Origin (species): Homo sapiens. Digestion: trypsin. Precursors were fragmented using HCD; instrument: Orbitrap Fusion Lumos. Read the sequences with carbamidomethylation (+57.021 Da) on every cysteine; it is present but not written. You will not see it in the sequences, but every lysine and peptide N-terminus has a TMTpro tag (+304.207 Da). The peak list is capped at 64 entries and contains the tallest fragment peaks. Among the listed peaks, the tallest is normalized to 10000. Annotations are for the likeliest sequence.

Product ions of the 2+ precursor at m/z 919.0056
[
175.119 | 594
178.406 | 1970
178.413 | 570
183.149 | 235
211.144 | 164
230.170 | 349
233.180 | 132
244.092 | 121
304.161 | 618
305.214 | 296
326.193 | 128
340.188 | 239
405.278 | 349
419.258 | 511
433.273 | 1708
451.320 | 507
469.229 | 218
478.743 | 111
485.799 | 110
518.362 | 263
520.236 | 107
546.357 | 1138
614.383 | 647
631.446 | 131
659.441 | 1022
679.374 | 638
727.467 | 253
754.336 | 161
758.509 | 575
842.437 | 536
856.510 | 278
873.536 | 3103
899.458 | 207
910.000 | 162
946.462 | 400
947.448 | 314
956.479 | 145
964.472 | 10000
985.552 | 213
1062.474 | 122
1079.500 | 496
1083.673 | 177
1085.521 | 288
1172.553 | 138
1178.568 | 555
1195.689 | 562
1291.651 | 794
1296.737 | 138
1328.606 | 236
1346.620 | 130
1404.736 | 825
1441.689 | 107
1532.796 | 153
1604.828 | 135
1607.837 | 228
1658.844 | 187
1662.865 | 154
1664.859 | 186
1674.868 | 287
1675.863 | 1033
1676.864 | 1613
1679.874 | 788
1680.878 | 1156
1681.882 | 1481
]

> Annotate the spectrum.
y1+ (175.119), internal-PL-CO (183.149), internal-PL (211.144), y2+ (304.161), intact tag (305.214), a1+ (405.278), b1+ (433.273), a2+ (518.362), y4+ (520.236), b2+ (546.357), a3+ (631.446), b3+ (659.441), y6+ (754.336), b4+ (758.509), b5-NH3+ (856.510), b5+ (873.536), p-H2O++ (910.000), y8-H2O+ (946.462), y8-NH3+ (947.448), y8+ (964.472), y9-NH3+ (1062.474), y9+ (1079.500), b7+ (1083.673), y10+ (1178.568), y11+ (1291.651), y12+ (1404.736)

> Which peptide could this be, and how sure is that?
QIIVDPLSFSEER (high)

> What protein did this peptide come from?
Catenin alpha-1 (CTNNA1, P35221), residues 288 to 300.

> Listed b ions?
b1, b2, b3, b4, b5 and b7.

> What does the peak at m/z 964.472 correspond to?
The peak at m/z 964.472 is assigned to y8+, which represents the last 8 residues (PLSFSEER), charge 1+.

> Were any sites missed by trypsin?
None were missed.